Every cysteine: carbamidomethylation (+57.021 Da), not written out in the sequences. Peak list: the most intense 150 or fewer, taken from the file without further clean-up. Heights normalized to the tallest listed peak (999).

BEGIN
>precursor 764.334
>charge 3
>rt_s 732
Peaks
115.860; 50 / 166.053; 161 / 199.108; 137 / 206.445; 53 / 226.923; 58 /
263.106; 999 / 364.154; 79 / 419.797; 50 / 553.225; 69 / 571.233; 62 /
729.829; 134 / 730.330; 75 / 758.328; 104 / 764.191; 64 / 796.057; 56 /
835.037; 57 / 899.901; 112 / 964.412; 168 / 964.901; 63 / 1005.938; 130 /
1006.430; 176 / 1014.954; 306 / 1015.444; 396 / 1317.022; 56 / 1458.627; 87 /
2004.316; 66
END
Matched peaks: 263.106 y2, 1014.954 b18^2+, 1006.430 b18-17^2+, 166.053 y1, 199.108 y2-64, 729.829 b13^2+, 1005.938 b18-18^2+, 899.901 b16^2+, 758.328 precursor-18^3+, 364.154 y3, 730.330 b13^2+ isotope, 571.233 internal-PNEET
Putative IDs:
1. SQDNRKKEQDGGDPNEETPM(+15.99), 0.90
Modifications: oxidation on M20 | Explained intensity: 66% | Bond coverage: 5 of 19 | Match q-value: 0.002 | From protein: P2Y purinoceptor 12 (P2RY12, Q9H244) | Neutral mass: 2289.980 Da | Stretches of unproven order: S1-D13, P14-E16

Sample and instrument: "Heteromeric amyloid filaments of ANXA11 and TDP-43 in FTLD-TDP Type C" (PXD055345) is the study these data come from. Sample origin: Homo sapiens. Sample conditions: material: prefrontal cortex, sarkosyl-insoluble filament extract; clinical group: FTLD-TDP type C; extract: sarkosyl-insoluble, chymotrypsin digest; fraction: 5. Proteins were digested with chymotrypsin. The instrument was Q Exactive Plus, and the fragmentation method was HCD.